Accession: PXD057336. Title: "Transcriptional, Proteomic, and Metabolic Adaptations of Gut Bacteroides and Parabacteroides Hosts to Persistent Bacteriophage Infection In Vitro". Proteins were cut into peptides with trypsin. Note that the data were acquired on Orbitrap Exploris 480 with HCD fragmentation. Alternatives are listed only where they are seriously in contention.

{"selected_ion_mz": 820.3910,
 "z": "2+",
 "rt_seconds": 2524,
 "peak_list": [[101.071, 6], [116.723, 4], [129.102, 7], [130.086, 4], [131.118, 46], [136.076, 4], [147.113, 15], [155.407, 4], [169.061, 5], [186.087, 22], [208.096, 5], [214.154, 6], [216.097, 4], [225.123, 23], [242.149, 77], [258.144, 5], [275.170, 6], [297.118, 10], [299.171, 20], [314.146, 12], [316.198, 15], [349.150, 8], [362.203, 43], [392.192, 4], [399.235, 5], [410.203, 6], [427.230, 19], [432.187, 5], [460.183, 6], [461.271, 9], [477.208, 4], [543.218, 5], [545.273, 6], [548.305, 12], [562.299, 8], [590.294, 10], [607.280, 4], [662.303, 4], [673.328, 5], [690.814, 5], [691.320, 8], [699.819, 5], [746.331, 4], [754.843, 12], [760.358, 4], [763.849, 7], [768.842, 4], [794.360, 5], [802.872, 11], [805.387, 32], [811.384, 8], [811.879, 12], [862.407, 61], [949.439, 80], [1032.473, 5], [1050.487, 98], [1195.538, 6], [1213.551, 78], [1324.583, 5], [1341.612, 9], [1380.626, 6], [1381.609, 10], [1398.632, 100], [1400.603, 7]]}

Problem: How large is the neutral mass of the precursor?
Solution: 1638.767 Da, calculated as (m/z − 1.00728) × 2.

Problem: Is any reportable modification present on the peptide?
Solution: Yes, the peptide has carbamidomethylation on C10.

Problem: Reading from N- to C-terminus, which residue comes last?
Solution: That is lysine (K).

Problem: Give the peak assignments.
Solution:
| m/z | ion |
|---|---|
| 101.071 | Imm-Q |
| 129.102 | y1-H2O |
| 130.086 | y1-NH3 |
| 136.076 | Imm-Y |
| 147.113 | y1 |
| 186.087 | internal QG |
| 214.154 | a2 |
| 216.097 | internal SQ |
| 225.123 | b2-NH3 |
| 242.149 | b2 |
| 258.144 | y2-NH3 |
| 275.170 | y2 |
| 299.171 | b3 |
| 314.146 | internal QGQ |
| 349.150 | internal GQY |
| 362.203 | y3 |
| 399.235 | a4 |
| 410.203 | b4-NH3 |
| 427.230 | b4 |
| 461.271 | y4 |
| 477.208 | internal QGQY |
| 548.305 | y5 |
| 562.299 | a5 |
| 590.294 | b5 |
| 607.280 | y11²⁺ |
| 662.303 | y12-H2O²⁺ |
| 673.328 | b6-H2O |
| 690.814 | y13-H2O²⁺ |
| 691.320 | y13-H2O²⁺ M+1 |
| 699.819 | y13²⁺ |
| 754.843 | y14-H2O²⁺ |
| 760.358 | b7-H2O |
| 763.849 | y14²⁺ |
| 805.387 | y7 |
| 811.384 | parent-H2O²⁺ |
| 811.879 | parent-NH3²⁺ |
| 862.407 | y8 |
| 949.439 | y9 |
| 1032.473 | y10-H2O |
| 1050.487 | y10 |
| 1195.538 | y11-H2O |
| 1213.551 | y11 |
| 1324.583 | y12-NH3 |
| 1341.612 | y12 |
| 1380.626 | y13-H2O |
| 1381.609 | y13-NH3 |
| 1398.632 | y13 |

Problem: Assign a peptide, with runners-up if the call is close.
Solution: LQGQYTSGPC[Carbamidomethyl]SVSQK, 99%

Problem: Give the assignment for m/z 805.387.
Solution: It is y7 at m/z 805.387: the last 7 residues (PCSVSQK), charge 1+.